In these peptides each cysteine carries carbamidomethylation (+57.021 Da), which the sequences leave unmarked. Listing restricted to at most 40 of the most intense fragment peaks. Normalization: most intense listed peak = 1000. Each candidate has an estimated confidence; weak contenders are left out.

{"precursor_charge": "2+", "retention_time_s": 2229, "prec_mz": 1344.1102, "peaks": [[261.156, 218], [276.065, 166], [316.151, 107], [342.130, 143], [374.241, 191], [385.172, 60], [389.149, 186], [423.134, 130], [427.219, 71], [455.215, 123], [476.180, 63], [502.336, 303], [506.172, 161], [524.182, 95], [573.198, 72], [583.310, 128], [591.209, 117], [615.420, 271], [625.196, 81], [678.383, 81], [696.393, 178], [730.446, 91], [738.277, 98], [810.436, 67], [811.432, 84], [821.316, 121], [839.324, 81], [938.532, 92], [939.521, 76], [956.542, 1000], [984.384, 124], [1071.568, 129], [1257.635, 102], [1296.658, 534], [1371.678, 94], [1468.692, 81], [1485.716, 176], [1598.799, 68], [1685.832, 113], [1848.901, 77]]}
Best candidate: SDICDFTYSINNGEDPEDIKINK (99%)
Formula: C114H175N29O44S; Share of listed intensity explained: 81%; Bonds covered: 17 of 22; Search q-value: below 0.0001; Source protein: YD repeat protein (Fjoh_0606, A5FMC0); Taxon: Flavobacterium johnsoniae
Interpreted peaks: y2 at 261.156 | internal CD at 276.065 | b3 at 316.151 | internal EDP at 342.130 | y3 at 374.241 | internal DIC at 389.149 | internal CDF at 423.134 | internal PEDI at 455.215 | b4 at 476.180 | y4 at 502.336 | internal CDFT at 524.182 | b5-H2O at 573.198 | internal PEDIK at 583.310 | b5 at 591.209 | y5 at 615.420 | internal PEDIKI at 696.393 | y6 at 730.446 | b6 at 738.277 | b7-H2O at 821.316 | b7 at 839.324 | y8-H2O at 938.532 | y8-NH3 at 939.521 | y8 at 956.542 | b8-H2O at 984.384 | y9 at 1071.568 | y11 at 1257.635 | y12 at 1371.678 | y13-NH3 at 1468.692 | y13 at 1485.716 | y14 at 1598.799 | y15 at 1685.832 | y16 at 1848.901

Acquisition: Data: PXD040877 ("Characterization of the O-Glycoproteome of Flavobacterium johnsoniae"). Organism(s): Flavobacterium johnsoniae UW101. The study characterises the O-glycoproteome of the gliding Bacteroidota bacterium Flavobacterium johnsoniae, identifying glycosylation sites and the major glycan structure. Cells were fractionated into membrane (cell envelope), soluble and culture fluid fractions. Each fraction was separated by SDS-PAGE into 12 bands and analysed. Sample conditions: strain: UW101; extract: SDS-PAGE gel bands, trypsin digest. The protease used was trypsin. Instrument for these spectra: Orbitrap Fusion Lumos.